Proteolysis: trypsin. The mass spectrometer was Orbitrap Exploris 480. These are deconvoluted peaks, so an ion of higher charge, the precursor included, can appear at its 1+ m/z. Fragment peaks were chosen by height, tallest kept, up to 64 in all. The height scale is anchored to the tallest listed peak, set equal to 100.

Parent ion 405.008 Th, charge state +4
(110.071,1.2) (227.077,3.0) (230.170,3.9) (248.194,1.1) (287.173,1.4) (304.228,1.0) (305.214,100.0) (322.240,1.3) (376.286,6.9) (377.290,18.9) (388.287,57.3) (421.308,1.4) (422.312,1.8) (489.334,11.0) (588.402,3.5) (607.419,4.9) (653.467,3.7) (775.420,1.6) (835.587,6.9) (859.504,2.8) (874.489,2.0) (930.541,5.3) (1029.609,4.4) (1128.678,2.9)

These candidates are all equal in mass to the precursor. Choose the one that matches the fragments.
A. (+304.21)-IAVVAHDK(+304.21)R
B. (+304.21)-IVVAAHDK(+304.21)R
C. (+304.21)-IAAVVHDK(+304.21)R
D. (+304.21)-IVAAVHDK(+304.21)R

(+304.21)-IAVVAHDK(+304.21)R, labeled A.

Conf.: 99%
Ions assigned:
110.071 H immonium
287.173 y4^3
305.214 whole tag
489.334 b2
588.402 b3
607.419 y2
859.504 y4
930.541 y5
1029.609 y6
1128.678 y7